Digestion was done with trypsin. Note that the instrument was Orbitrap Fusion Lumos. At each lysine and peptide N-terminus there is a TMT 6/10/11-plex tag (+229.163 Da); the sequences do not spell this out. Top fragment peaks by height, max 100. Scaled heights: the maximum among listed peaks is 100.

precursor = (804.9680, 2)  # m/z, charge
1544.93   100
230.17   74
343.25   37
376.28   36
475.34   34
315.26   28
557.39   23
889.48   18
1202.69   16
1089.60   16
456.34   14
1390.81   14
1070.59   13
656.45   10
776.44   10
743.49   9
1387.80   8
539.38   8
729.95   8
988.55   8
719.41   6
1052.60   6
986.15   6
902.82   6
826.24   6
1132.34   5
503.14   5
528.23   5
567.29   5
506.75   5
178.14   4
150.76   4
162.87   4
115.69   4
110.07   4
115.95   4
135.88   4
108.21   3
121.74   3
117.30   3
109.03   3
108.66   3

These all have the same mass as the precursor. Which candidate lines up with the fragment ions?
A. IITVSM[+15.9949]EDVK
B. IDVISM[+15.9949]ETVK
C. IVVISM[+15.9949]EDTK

The answer is IITVSM[+15.9949]EDVK, option A.

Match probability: 99%
Interpreted peaks:
  230.17 tag ion
  343.25 b1
  376.28 y1
  475.34 y2
  315.26 a1
  557.39 b3
  889.48 y6-CH4SO
  1202.69 y9-CH4SO
  1089.60 y8-CH4SO
  456.34 b2
  1070.59 b8-CH4SO
  656.45 b4
  743.49 b5
  539.38 b3-H2O
  988.55 y7-CH4SO
  719.41 y4